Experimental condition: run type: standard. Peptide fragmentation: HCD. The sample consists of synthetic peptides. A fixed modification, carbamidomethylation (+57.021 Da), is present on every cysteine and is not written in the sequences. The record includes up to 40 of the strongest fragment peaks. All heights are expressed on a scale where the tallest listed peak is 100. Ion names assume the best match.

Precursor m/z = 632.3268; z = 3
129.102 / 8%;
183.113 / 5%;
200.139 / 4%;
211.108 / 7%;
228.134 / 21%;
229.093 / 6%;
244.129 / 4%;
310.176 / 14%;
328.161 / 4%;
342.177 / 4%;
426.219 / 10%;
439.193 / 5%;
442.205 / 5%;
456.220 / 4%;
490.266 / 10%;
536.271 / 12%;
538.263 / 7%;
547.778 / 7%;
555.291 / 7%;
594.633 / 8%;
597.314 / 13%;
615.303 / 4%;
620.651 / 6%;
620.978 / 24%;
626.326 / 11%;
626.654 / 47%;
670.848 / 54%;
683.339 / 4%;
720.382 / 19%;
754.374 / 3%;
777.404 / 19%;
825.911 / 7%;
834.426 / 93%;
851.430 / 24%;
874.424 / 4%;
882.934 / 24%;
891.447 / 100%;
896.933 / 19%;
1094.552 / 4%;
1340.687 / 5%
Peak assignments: 310.18 (y2 +YK), 536.27 (y4 +PE), 683.34 (y5 +F), 754.37 (y6 +A), 851.43 (y7 +P), 426.22 (y7++), 490.27 (y8++ +K), 1094.55 (y9 +D), 547.78 (y9++), 597.31 (y10++ +V), 1340.69 (y11 +F), 670.85 (y11++), 720.38 (y12++ +V), 777.40 (y13++ +N), 834.43 (y14++ +N), 891.45 (y15++ +N), 594.63 (y15+++), 228.13 (b2 +IN), 342.18 (b3 +N), 456.22 (b4 +N), 555.29 (b5 +V), 129.10 (y1-H2O), 825.91 (y14-NH3++), 882.93 (y15-NH3++), 211.11 (b2-NH3), 439.19 (b4-NH3), 538.26 (b5-NH3), 200.14 (a2), 626.33 (prec-H2O+++), 626.65 (prec-NH3+++), 229.09 (NN internal), 244.13 (DK internal), 328.16 (NNV internal), 442.21 (NNNV internal)
Candidates:
1. INNNVFVDKPAFPEYK | 0.99
Modifications: none
Explained intensity: 90%
Neutral mass: 1893.959 Da